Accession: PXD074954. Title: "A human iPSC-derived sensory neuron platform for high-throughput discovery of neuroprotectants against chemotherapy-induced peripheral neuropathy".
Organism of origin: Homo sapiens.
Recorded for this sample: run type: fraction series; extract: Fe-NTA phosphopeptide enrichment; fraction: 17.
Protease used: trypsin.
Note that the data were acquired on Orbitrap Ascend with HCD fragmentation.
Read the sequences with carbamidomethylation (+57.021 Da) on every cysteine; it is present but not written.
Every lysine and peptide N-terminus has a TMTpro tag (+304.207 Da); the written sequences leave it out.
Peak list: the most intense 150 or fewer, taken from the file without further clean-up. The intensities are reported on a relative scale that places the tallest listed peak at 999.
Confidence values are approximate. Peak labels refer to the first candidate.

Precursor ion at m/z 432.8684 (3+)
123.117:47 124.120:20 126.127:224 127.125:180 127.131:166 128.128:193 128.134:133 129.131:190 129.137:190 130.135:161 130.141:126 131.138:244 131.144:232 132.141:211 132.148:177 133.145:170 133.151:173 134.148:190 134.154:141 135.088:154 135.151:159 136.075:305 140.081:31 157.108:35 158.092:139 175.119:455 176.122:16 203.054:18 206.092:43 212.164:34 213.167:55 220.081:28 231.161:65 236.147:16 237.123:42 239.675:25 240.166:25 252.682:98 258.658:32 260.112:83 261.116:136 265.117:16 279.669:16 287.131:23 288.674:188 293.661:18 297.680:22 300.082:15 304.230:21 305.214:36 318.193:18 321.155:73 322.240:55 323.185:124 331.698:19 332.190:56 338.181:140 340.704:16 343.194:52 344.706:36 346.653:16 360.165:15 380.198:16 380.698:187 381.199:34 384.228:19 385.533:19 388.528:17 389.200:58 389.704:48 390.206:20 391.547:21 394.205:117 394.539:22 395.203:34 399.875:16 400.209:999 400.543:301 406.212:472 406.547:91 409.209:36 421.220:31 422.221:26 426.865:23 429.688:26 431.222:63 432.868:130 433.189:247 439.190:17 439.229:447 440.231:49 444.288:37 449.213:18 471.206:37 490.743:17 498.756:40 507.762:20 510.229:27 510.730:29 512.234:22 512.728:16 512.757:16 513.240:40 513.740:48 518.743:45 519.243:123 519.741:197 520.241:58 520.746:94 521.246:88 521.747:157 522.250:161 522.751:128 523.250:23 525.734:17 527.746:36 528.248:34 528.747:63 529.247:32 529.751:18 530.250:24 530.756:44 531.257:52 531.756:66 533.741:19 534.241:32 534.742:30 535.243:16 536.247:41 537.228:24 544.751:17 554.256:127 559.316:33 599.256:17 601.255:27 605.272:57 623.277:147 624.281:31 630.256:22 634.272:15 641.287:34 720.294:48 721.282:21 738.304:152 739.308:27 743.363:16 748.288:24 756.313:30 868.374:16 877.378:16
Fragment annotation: prec-H3PO4+++ (400.209), y1 (175.119), y3 (439.229), immonium Y (136.075), prec-H3PO4+++ iso1 (400.543), reporter (131.138), reporter (131.144), reporter (126.127), reporter (132.141), reporter (128.128), reporter (134.148), reporter (129.137), reporter (129.131), b2++ (288.674), b4-H3PO4++ (380.698), reporter (127.125), reporter (132.148), reporter (133.151), reporter (133.145), reporter (127.131), reporter (130.135), reporter (135.151), y6-H3PO4 (738.304), y5-H3PO4 (623.277), reporter (134.154), y2 (338.181), y1-NH3 (158.092), reporter (128.134), prec+++ (432.868), y4 (554.256), reporter (130.141), b3-H3PO4++ (323.185), y2-NH3 (321.155), b1++ (231.161), b5-H3PO4++ (431.222), y3 iso1 (440.231), internal-TY-CO (237.123), y4-H2O (536.247), b5-H2O++ (471.206), whole tag (305.214), y1-H2O (157.108), b4-H3PO4++ iso1 (381.199), b2-NH3 (559.316), y5-H3PO4 iso1 (624.281), y3-H2O (421.220), y6-H3PO4 iso1 (739.308), b4++ (429.688), y4-NH3 (537.228), prec-H2O+++ (426.865), internal-TY (265.117), b6-H3PO4++ (512.757), b2-H2O++ (279.669), y1 iso1 (176.122)
Proposed sequence: RDS(ph)DTYR - 0.99
PTMs: phosphorylation on S3
Chemical formula: C44[13C]7H83N14[15N]2O21P
Matched intensity: 62%
Cleavages seen: 6 of 6
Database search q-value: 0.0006
Protein match: Dual specificity protein kinase CLK3 (CLK3, P49761)
Residues: 65-71
Taxon: Homo sapiens
Observed mass: 1295.583 Da